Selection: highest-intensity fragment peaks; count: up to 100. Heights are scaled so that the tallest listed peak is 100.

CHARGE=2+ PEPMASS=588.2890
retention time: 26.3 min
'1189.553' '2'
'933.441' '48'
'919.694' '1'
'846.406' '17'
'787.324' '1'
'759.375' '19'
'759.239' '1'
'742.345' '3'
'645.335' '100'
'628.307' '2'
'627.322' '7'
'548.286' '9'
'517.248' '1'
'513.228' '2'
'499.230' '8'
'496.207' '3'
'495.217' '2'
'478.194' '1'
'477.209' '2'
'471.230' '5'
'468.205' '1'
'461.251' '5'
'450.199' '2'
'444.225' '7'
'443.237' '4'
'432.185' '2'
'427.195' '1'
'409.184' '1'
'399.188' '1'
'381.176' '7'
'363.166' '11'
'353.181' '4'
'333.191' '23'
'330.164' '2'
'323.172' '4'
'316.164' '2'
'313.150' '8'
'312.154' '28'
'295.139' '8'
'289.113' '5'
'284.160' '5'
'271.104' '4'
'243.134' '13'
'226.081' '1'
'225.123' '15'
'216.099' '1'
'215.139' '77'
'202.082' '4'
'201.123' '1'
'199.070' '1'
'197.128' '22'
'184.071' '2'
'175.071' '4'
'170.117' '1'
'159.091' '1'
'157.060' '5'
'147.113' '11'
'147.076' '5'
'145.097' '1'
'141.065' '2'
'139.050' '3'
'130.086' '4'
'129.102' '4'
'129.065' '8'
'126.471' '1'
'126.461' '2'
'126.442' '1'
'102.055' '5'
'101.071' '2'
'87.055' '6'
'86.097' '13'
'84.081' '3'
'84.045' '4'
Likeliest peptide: ELSSNPSQWK
Confidence in the match: 99%
Modifications: none
Molecular formula: C51H78N14O18
Calculated mass: 1174.5619 Da
Bond coverage: 8 of 9
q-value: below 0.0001
Taxon: Sordaria macrospora
Precursor neutral mass: 1174.563 Da
Residues whose order the peaks leave open: E1-L2
Peak labels: 147.113 [y(1)], 333.191 [y(2)], 461.251 [y(3)], 548.286 [y(4)], 645.335 [y(5)], 323.172 [y(5)(2+)], 759.375 [y(6)], 846.406 [y(7)], 933.441 [y(8)], 243.134 [b(2)], 330.164 [b(3)], 129.102 [y(1)-H2O], 130.086 [y(1)-NH3], 316.164 [y(2)-NH3], 443.237 [y(3)-H2O], 444.225 [y(3)-NH3], 627.322 [y(5)-H2O], 628.307 [y(5)-NH3], 742.345 [y(6)-NH3], 225.123 [b(2)-H2O], 312.154 [b(3)-H2O], 399.188 [b(4)-H2O], 513.228 [b(5)-H2O], 102.055 [a(1)], 215.139 [a(2)], 147.076 [internal-SS-CO], 157.060 [internal-SS-H2O], 175.071 [internal-SS], 184.071 [internal-SN-H2O], 201.123 [internal-LS], 202.082 [internal-SN], 216.099 [internal-SQ], 271.104 [internal-SSN-H2O], 289.113 [internal-SSN], 295.139 [internal-PSQ-H2O], 313.150 [internal-PSQ], 427.195 [internal-NPSQ], 499.230 [internal-PSQW], 84.045 [imm E-H2O], 84.081 [imm K-NH3], 86.097 [imm L/I], 87.055 [imm N], 101.071 [imm Q], 159.091 [imm W]

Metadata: The sample analysed here came from Sordaria macrospora. Experimental condition: strain: R19027 (wild type); genotype: wild type; genome: PRJNA391581; material: mycelium; time: 7 days; medium: BMM liquid medium; method: trypsin digestion, pH 8. For digestion, trypsin was used.